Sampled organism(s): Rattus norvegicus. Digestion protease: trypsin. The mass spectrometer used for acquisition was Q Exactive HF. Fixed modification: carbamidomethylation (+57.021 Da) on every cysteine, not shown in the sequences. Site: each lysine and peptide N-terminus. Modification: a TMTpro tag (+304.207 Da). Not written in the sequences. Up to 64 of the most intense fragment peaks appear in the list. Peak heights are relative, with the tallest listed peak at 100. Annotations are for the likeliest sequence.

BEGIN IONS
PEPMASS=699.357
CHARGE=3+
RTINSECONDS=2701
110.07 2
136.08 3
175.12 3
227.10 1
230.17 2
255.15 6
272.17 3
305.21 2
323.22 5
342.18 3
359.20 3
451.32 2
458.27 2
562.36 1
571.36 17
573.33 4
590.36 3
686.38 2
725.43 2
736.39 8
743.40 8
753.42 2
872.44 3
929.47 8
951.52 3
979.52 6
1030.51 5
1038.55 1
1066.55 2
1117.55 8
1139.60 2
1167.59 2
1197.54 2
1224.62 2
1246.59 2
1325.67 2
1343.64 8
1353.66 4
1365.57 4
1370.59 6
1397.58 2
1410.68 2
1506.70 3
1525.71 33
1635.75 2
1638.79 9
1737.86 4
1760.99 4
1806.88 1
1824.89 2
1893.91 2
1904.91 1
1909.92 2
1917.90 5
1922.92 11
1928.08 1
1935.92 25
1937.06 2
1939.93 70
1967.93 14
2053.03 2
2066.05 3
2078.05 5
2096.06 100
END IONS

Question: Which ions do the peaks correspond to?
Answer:
  136.08 immonium Y
  175.12 y1+
  255.15 y2-NH3+
  272.17 y2+
  305.21 cleaved tag
  342.18 y3-NH3+
  359.20 y3+
  458.27 y4+
  562.36 a2+
  571.36 y5+
  573.33 b2-NH3+
  590.36 b2+
  686.38 y6+
  725.43 a3+
  736.39 b3-NH3+
  743.40 y7+
  753.42 b3+
  872.44 y8+
  929.47 y9+
  951.52 a5+
  979.52 b5+
  1030.51 y10+
  1038.55 a6+
  1066.55 b6+
  1117.55 y11+
  1139.60 a7+
  1167.59 b7+
  1224.62 b8+
  1246.59 y12+
  1325.67 a9+
  1343.64 y13+
  1353.66 b9+
  1410.68 b10+
  1506.70 y14+
  1525.71 b11+
  1635.75 y15+
  1638.79 b12+
  1737.86 b13+
  1806.88 b14-H2O+
  1824.89 b14+
  1904.91 b15-NH3+
  2096.06 precursor+

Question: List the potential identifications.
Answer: REYPESTGEGDLVSPR, 0.99